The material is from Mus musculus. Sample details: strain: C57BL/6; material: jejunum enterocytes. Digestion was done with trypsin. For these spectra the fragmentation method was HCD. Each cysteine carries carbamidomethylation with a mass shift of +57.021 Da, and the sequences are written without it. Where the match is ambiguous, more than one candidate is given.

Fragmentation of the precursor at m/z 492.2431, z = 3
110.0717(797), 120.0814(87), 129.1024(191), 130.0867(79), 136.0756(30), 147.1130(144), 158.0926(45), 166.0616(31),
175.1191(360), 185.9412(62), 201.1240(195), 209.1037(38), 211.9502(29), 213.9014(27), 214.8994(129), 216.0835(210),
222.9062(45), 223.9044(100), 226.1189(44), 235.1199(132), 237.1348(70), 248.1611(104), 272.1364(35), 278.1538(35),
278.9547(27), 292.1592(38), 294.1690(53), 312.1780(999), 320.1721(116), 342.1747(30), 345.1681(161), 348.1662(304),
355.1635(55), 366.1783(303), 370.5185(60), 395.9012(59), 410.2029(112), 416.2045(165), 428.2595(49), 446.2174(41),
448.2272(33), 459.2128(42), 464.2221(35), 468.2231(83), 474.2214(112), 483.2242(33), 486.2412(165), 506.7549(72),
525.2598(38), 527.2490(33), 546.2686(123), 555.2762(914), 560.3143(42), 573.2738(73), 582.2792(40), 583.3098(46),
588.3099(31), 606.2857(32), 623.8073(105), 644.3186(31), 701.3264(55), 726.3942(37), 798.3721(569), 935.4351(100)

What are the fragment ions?
175.1191 -> y(1); 312.1780 -> y(2); 583.3098 -> y(4); 292.1592 -> y(4)++; 506.7549 -> y(9)++; 555.2762 -> y(10)++; 370.5185 -> y(10)+++; 623.8073 -> y(11)++; 416.2045 -> y(11)+++; 366.1783 -> b(3); 582.2792 -> b(11)++; 158.0926 -> y(1)-NH3; 294.1690 -> y(2)-H2O; 546.2686 -> y(10)-H2O++; 348.1662 -> b(3)-H2O; 573.2738 -> b(11)-H2O++; 201.1240 -> a(2); 486.2412 -> precursor-H2O+++; 235.1199 -> HP internal; 237.1348 -> VH internal; 272.1364 -> DR internal; 527.2490 -> PGSVAD internal; 110.0717 -> Imm-H

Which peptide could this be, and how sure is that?
EVHPGSVADRDHR (0.99)